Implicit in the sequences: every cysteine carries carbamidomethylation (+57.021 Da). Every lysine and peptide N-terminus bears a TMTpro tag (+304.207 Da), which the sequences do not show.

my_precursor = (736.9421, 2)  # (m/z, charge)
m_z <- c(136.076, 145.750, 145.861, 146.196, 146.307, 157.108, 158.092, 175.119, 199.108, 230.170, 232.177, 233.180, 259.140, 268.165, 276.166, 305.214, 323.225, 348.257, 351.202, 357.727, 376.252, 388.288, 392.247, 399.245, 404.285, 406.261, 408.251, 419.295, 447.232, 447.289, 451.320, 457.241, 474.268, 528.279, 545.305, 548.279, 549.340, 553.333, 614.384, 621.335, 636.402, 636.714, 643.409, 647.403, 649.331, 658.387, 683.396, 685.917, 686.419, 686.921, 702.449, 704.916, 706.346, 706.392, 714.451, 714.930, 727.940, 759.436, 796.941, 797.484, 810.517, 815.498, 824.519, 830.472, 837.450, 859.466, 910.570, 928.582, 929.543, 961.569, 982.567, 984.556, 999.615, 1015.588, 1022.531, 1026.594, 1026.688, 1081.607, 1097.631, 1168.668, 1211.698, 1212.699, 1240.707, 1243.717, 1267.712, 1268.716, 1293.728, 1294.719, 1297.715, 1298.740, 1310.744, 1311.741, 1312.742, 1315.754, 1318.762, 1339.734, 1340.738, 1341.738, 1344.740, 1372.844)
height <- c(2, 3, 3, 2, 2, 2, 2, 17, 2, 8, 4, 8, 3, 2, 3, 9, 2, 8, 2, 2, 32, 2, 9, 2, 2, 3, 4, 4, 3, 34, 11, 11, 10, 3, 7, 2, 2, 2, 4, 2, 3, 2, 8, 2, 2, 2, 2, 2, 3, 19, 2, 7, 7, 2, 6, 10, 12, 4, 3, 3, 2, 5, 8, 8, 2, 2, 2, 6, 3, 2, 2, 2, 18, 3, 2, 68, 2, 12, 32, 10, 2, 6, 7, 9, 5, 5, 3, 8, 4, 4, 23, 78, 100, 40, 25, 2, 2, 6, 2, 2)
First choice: AAPVATLAPTTR (99%)
Precursor mass error: +0.9 ppm
Share of listed intensity explained: 38%
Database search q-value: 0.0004
Protein match: Calmodulin-regulated spectrin-associated protein 3 (Camsap3, Q80VC9)
Protein's organism: Mus musculus
Observed mass: 1471.870 Da
Peak labels: y(1)-H2O+ at 157.108, y(1)-NH3+ at 158.092, y(1)+ at 175.119, y(2)-NH3+ at 259.140, internal-APV at 268.165, y(2)+ at 276.166, whole tag at 305.214, a(1)+ at 348.257, b(1)+ at 376.252, a(2)+ at 419.295, b(2)+ at 447.289, y(4)-NH3+ at 457.241, y(4)+ at 474.268, y(5)-NH3+ at 528.279, y(5)+ at 545.305, internal-PVATLA at 553.333, b(4)+ at 643.409, y(6)+ at 658.387, b(5)+ at 714.451, prec-H2O++ at 727.940, y(7)+ at 759.436, b(6)-H2O+ at 797.484, b(6)+ at 815.498, y(8)+ at 830.472, b(7)-H2O+ at 910.570, b(7)+ at 928.582, y(9)+ at 929.543, b(8)+ at 999.615, y(10)+ at 1026.594, y(11)+ at 1097.631

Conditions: The material is from Mus musculus. Conditions of this sample: extract: streptavidin-enriched biotinylated proteins; fraction: fraction 8. The protease here was trypsin. Fragment ions were generated by HCD.